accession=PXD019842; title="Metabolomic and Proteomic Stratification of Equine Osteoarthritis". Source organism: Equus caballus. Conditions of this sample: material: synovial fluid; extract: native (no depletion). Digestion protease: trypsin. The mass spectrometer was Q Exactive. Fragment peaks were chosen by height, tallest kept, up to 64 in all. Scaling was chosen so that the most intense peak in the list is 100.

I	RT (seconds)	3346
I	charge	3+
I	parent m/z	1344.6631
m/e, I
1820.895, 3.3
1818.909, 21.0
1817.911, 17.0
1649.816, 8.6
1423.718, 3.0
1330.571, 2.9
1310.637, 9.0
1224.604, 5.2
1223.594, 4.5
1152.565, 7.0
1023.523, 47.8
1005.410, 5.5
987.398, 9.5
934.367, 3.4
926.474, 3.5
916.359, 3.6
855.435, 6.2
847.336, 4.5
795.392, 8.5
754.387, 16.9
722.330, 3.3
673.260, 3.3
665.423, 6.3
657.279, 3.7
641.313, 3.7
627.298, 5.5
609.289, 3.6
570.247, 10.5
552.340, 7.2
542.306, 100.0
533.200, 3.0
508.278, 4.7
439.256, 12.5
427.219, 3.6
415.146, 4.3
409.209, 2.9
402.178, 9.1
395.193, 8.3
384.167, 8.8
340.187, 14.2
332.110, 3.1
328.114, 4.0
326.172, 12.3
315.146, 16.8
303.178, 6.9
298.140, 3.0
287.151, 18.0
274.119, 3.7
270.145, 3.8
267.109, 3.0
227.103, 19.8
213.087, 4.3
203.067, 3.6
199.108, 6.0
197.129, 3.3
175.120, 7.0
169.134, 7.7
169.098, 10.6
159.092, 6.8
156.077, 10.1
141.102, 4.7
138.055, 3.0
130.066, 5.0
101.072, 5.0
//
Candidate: [Carbamidomethyl]-AWSWSGDSAPVELLLSDETLPAPELSAEPATPDPAAGAR
Reliability: 0.70
Other possibilities: anything else, 0.30
Observed mass: 4030.967 Da
Assignments: y6 (542.306), y11 (1023.523), y19 13C (1818.909), int. PE (227.103), a2 (287.151), y19 (1817.911), y8 (754.387), b2 (315.146), int. PEL (340.187), int. PVEL (439.256), int. PVE (326.172), int. AP (169.098), b4-H2O (570.247), b9-H2O (987.398), b3 (402.178), y14 (1310.637), b3-H2O (384.167), y17 (1649.816), int. PAPE (395.193), int. PV-CO (169.134), int. PVELL (552.340), y1 (175.120), y12 (1152.565), y3 (303.178), W immonium (159.092), int. PVELLL (665.423), y9 (855.435), int. TP (199.108), int. PELSAE (627.298), b9 (1005.410), y13 13C (1224.604), a1 (101.072), int. AP-CO (141.102), int. PAPEL (508.278), b7 (847.336), y13 (1223.594), int. PD (213.087), int. PAT (270.145), b5-H2O (657.279), int. WS (274.119), int. PELS (427.219), int. DS (203.067), b8-H2O (916.359), y10 (926.474), b8 (934.367), int. PV (197.129), int. SDE (332.110), int. APE (298.140), y15 (1423.718), b12 (1330.571)